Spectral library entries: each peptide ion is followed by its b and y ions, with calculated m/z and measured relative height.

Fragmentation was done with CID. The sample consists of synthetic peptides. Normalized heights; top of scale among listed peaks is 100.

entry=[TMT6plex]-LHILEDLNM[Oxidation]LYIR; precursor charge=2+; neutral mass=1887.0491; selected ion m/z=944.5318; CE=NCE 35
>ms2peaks
288.203=4% (y2)
343.254=56% (b1)
451.266=14% (y3)
475.779=4% (b6^2+)
480.313=88% (b2)
532.321=4% (b7^2+)
564.350=16% (y4)
589.343=18% (b8^2+)
591.795=2% (y9^2+)
593.397=86% (b3)
648.337=6% (y10^2+)
662.860=42% (b9^2+)
704.879=4% (y11^2+)
706.481=58% (b4)
711.386=8% (y5)
719.402=14% (b10^2+)
773.408=26% (y12^2+)
800.934=12% (b11^2+)
825.429=24% (y6)
835.524=76% (b5)
857.476=12% (b12^2+)
950.551=100% (b6)
1053.540=32% (y8)
1063.635=20% (b7)
1177.678=16% (b8)
1182.582=34% (y9)
1295.666=58% (y10)
1324.713=6% (b9)
1408.750=28% (y11)
1437.797=8% (b10)
1545.809=34% (y12)
1600.861=6% (b11)
1713.945=12% (b12)

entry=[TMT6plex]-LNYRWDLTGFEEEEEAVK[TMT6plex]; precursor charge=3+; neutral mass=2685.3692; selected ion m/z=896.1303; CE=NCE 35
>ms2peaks
343.254=33% (b1)
376.276=60% (y1)
388.734=9% (b4^2+)
402.737=1% (y5^2+)
457.297=13% (b2)
475.344=31% (y2)
481.774=4% (b5^2+)
531.779=1% (y7^2+)
539.288=100% (b6^2+)
546.381=45% (y3)
595.830=8% (b7^2+)
620.361=6% (b3)
646.353=6% (b8^2+)
669.835=5% (y9^2+)
674.864=10% (b9^2+)
675.424=56% (y4)
698.346=5% (y10^2+)
748.398=29% (b10^2+)
776.462=16% (b4)
804.466=51% (y5)
805.412=32% (y12^2+)
812.920=70% (b11^2+)
862.925=2% (y13^2+)
877.441=69% (b12^2+)
933.509=30% (y6)
941.962=73% (b13^2+)
962.541=6% (b5)
1006.484=69% (b14^2+)
1034.015=2% (y15^2+)
1062.552=31% (y7)
1071.005=76% (b15^2+)
1077.568=26% (b6)
1106.523=65% (b16^2+)
1115.547=2% (y16^2+)
1156.058=41% (b17^2+)
1172.568=18% (y17^2+)
1190.652=19% (b7)
1191.594=15% (y8)
1291.700=8% (b8)
1338.663=8% (y9)
1348.721=5% (b9)
1395.684=5% (y10)
1495.790=4% (b10)
1496.732=6% (y11)
1609.816=12% (y12)
1624.832=1% (b11)
1753.875=2% (b12)

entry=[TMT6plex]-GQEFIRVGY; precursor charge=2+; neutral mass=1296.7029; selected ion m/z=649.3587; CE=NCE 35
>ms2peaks
239.103=9% (y2)
287.192=10% (b1)
304.182=3% (y5^2+)
338.171=4% (y3)
415.250=18% (b2)
480.777=100% (b6^2+)
494.272=17% (y4)
530.311=14% (b7^2+)
544.293=88% (b3)
558.822=33% (b8^2+)
607.356=12% (y5)
691.361=92% (b4)
754.425=71% (y6)
804.445=49% (b5)
883.467=17% (y7)
960.546=3% (b6)
1011.526=12% (y8)

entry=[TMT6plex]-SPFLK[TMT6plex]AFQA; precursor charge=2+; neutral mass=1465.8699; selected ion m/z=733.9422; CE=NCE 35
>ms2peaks
317.202=19% (b1)
453.784=1% (y6^2+)
516.336=25% (b5^2+)
551.855=31% (b6^2+)
561.323=4% (b3)
575.845=8% (y8^2+)
625.389=59% (b7^2+)
674.407=8% (b4)
689.418=100% (b8^2+)
793.477=12% (y5)
906.561=5% (y6)
1031.665=3% (b5)
1053.629=2% (y7)
1102.703=3% (b6)
1150.682=48% (y8)
1249.771=3% (b7)

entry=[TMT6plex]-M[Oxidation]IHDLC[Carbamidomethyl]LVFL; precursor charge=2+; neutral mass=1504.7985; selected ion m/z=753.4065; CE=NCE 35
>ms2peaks
279.170=2% (y2)
428.233=4% (b5^2+)
508.249=17% (b6^2+)
565.307=57% (y9^2+)
614.325=100% (b8^2+)
627.349=1% (b3)
651.353=1% (y5)
687.859=67% (b9^2+)
742.376=2% (b4)
855.460=4% (b5)
1015.490=2% (b6)
1016.523=2% (y8)
1128.574=3% (b7)
1129.607=2% (y9)
1227.643=2% (b8)